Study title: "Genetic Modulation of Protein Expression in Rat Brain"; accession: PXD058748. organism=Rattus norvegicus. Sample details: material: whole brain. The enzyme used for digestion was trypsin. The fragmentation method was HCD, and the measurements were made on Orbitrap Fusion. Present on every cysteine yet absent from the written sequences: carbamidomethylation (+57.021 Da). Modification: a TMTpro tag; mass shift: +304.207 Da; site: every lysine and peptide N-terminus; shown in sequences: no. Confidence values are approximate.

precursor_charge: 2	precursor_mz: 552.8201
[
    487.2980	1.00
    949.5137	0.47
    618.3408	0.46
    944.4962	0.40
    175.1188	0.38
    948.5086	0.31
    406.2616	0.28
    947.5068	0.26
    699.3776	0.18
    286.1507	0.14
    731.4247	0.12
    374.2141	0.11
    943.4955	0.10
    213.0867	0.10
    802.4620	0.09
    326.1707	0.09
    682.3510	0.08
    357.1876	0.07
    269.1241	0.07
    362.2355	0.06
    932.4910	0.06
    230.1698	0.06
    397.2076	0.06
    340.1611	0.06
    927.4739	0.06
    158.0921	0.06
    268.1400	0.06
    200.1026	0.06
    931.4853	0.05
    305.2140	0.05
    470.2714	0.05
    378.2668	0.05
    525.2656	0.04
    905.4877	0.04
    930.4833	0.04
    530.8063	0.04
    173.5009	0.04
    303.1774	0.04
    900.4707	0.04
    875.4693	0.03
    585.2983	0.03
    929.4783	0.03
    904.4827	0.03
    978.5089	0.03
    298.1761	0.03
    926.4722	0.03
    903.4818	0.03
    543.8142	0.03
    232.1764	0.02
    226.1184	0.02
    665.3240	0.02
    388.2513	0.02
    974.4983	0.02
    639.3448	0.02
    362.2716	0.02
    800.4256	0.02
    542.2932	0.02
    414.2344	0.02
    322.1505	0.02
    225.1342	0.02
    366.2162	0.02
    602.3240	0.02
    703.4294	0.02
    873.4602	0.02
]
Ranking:
1. TPDIAQR - 99%
Modifications: only the fixed ones
Elemental formula: C41[13C]7H82N12[15N]2O15
Monoisotopic mass: 1103.6260 Da
Explained intensity: 57%
Bond coverage: 6 of 6
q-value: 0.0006
Observed mass: 1103.626 Da
Order not fixed by the main ion series: none
Peak identities:
158.0921,y1-17
175.1188,y1
200.1026,internal AQ
213.0867,internal PD
286.1507,y2-17
303.1774,y2
305.2140,cleaved tag
326.1707,internal PDI
357.1876,y3-17
374.2141,y3
378.2668,a1
397.2076,internal PDIA
406.2616,b1
470.2714,y4-17
487.2980,y4
525.2656,internal PDIAQ
543.8142,precursor-18(2+)
585.2983,y5-17
602.3240,y5
618.3408,b3
682.3510,y6-17
699.3776,y6
703.4294,a4
731.4247,b4
802.4620,b5